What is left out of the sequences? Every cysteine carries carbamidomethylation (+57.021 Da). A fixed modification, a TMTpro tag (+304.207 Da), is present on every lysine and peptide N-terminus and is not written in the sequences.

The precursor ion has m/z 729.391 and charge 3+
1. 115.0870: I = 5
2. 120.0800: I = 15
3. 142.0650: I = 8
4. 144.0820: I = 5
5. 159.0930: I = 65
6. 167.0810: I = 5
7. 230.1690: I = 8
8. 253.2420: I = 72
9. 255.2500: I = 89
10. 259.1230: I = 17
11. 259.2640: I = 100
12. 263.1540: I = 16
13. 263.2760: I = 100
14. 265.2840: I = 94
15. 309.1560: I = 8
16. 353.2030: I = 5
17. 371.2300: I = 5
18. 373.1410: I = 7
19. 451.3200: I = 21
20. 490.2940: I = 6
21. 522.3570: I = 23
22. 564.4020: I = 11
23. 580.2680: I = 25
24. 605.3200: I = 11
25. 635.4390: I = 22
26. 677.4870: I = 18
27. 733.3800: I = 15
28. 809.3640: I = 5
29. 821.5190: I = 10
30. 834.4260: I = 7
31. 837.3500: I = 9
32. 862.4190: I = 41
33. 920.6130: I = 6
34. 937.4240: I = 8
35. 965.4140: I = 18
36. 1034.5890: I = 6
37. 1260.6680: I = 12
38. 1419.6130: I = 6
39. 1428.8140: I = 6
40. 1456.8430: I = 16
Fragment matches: y1 +K 451.3200; y2 +L 564.4020; y3 +L 677.4870; y6 +GSV 920.6130; b2 +CD 580.2680; b4 +PC 837.3500; b5 +Q 965.4140; a4 809.3640; a5 937.4240; imm F 120.0800
Likeliest peptide: CDPCQPGFGSVLLK 90%
Mods: only the fixed ones; Theoretical neutral mass: 2185.1521 Da; Intensity explained: 15%; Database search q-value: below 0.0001; Protein: Dual E2 ubiquitin-conjugating enzyme/E3 ubiquitin-protein ligase BIRC6 (Birc6, A0A9J7GBH6); Protein positions: 1428-1441; Protein's organism: Cricetulus griseus; Measured neutral mass: 2185.151 Da; Stretches of unproven order: C1-D2, P3-C4, P6-F8, G9-V11
Probably mixed in: ANDQEPCGWWLAK, charge 3, m/z 728.38; its peaks: b2 490.2940; y2 522.3570; b3 605.3200; y3 635.4390; b4 733.3800; y4 821.5190; b5 862.4190

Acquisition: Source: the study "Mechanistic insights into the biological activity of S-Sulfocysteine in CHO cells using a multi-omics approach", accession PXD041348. Sample origin: Cricetulus griseus. The sample: run type: fraction series; strain: CHO-K1 GS; material: cells; extract: tryptic peptides, high pH reversed-phase fraction; fraction: fraction 3. The protease used was trypsin. The measurements were made on timsTOF Pro.